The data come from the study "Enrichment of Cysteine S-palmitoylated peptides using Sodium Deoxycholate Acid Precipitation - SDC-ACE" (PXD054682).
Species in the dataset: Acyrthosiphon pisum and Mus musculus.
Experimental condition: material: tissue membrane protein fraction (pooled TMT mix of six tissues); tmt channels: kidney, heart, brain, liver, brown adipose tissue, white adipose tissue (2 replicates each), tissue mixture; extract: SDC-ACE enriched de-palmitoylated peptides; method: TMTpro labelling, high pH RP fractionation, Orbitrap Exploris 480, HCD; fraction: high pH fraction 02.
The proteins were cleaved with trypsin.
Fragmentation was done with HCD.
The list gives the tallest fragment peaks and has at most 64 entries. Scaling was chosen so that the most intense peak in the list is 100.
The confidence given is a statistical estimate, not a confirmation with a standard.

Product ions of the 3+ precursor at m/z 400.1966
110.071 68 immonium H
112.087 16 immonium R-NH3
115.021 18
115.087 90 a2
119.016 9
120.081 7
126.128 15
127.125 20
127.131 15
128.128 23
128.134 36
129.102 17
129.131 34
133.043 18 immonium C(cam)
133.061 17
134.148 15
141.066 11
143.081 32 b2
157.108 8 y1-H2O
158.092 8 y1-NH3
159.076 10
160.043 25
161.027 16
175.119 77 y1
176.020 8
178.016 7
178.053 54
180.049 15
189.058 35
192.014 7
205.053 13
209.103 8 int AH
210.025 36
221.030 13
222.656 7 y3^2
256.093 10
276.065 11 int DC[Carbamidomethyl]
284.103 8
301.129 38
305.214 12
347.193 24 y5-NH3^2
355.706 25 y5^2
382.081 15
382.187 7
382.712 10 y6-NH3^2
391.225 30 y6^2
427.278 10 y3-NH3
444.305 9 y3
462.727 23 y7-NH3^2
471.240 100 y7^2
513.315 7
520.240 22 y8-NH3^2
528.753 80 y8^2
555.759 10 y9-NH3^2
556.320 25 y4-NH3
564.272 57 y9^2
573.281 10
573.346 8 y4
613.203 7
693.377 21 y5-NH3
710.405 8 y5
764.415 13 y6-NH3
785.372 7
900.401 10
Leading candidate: AADC[Carbamidomethyl]AHELRR
Confidence: 99%
Modifications: carbamidomethylation on C4; Molecular formula: C47H79N19O16S; Error: +0.6 ppm; Explained intensity: 57%; Backbone bonds with an ion: 8 of 9; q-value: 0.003; Neutral mass: 1197.568 Da; Peptide ends: one end was not made by the enzyme; Residues whose order the peaks leave open: L8-R9